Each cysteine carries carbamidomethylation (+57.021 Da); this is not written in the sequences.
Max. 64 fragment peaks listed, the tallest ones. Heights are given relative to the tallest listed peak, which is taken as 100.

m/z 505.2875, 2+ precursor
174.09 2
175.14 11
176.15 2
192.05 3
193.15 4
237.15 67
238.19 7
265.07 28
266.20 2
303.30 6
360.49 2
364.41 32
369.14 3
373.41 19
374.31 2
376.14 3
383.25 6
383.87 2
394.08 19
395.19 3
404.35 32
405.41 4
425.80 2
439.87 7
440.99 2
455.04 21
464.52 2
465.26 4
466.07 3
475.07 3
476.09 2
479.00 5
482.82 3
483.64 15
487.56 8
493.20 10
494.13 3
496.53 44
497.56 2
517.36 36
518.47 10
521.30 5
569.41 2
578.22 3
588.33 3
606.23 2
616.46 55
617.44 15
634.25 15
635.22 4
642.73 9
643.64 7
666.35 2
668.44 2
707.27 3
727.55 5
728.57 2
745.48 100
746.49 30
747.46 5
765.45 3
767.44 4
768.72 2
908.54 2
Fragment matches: y6+ at 745.48, a2+ at 237.15, y5+ at 616.46, p-H2O++ at 496.53, y4+ at 517.36, y3+ at 404.35, y6-H2O++ at 364.41, y6+ M+1 at 746.49, b2+ at 265.07, y7++ at 455.04, y6++ at 373.41, b3+ at 394.08, y5+ M+1 at 617.44, y1+ at 175.14, b4+ at 493.20, y4+ M+1 at 518.47, y2+ at 303.30, y6-H2O+ at 727.55, y3+ M+1 at 405.41, a4+ at 465.26, b6+ at 707.27, b5-H2O+ at 588.33, b4+ M+1 at 494.13, b3+ M+1 at 395.19, b3-H2O+ at 376.14, b5+ at 606.23, y6-H2O+ M+1 at 728.57
Putative peptide: TYEVLTKR
Posterior probability: 99%
Monoisotopic mass: 1008.5604 Da
Matched intensity: 79%
Residues whose order the peaks leave open: none

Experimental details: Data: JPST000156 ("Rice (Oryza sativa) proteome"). Derived from Oryza sativa. Shotgun proteogenomics of undifferentiated cultured rice cells to build a proteome database that maps peptides to the rice genome and finds novel gene features. Tryptic digests were analysed unfractionated or after strong cation exchange or isoelectric focusing fractionation. The sample: material: undifferentiated cultured cells; extract: tryptic digest. Cleavage enzyme: trypsin. Run on LTQ Orbitrap. Fragment m/z values are accurate only to about 0.5.